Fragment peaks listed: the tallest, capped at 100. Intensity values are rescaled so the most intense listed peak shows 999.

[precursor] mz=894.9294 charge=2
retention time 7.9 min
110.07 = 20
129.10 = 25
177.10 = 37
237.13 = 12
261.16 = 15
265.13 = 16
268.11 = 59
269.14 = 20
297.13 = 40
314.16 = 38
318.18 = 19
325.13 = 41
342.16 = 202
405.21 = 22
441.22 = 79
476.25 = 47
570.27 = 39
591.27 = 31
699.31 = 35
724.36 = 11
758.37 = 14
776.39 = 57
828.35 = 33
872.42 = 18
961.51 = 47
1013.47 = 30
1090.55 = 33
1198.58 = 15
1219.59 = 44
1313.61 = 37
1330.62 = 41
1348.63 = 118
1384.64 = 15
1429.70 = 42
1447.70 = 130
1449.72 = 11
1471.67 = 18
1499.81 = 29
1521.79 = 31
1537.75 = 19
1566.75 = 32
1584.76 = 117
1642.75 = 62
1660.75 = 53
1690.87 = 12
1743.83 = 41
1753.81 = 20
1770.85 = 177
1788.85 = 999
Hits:
- (cam)-FHVEEEGKGKDASGNK | low
- FH(cam)VEEEGKGKDASGNK | very low
Observed mass: 1787.844 Da
Assigned peaks (top candidate): immonium H = 110.07; y1-H2O = 129.10; a1 = 177.10; HV internal = 237.13; y2 = 261.16; a2 = 314.16; y3 = 318.18; b2 = 342.16; y4 = 405.21; b3 = 441.22; y5 = 476.25; b4 = 570.27; y6 = 591.27; b5 = 699.31; y14^2+ = 724.36; y8-H2O = 758.37; y8 = 776.39; b6 = 828.35; y10 = 961.51; b8 = 1013.47; y11 = 1090.55; b10 = 1198.58; y12 = 1219.59; b11 = 1313.61; y13-H2O = 1330.62; y13 = 1348.63; b12 = 1384.64; y14-H2O = 1429.70; y14 = 1447.70; b13 = 1471.67; y15-H2O = 1566.75; y15 = 1584.76; b15 = 1642.75; parent = 1788.85

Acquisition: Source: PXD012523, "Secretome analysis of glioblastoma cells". The material is from Homo sapiens. Proteins were proteolysed with trypsin. Instrument for these spectra: Q Exactive.